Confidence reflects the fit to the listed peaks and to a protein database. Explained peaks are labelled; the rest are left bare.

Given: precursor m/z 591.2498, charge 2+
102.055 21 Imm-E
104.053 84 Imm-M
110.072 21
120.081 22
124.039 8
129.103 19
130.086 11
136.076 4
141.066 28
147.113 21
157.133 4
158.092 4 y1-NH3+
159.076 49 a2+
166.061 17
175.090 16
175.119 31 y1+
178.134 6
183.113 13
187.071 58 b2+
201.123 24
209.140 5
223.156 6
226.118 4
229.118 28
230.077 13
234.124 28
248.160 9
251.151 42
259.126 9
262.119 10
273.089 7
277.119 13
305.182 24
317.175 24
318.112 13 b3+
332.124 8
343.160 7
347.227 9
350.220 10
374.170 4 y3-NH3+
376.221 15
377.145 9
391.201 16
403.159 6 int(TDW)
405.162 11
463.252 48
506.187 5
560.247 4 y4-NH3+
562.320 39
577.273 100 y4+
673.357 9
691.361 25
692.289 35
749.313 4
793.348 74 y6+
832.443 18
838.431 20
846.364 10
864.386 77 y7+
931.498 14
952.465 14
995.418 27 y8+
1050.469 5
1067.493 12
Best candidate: GEMATDWSER (99%)
Calculated mass: 1180.4819 Da
Mass error: +2.7 ppm
Share of listed intensity explained: 41%
Bond coverage: 5 of 9
From protein: DUF4198 domain-containing protein (TPE_0382, S5ZY15)
Residues whose order the peaks leave open: G1-E2, T5-D6, W7-E9
Likely also present: IDNFEVSAGTK, 2+, precursor 590.80. Ions: y1+ 147.113, b2+ 229.118, y2+ 248.160, y3+ 305.182, b3+ 343.160, y4+ 376.221, y5+ 463.252, y6+ 562.320, y7+ 691.361, y8+ 838.431

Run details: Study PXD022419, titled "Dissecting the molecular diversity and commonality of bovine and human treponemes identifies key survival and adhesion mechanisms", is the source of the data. Proteins were subjected to digestion with trypsin. Instrument | Q Exactive.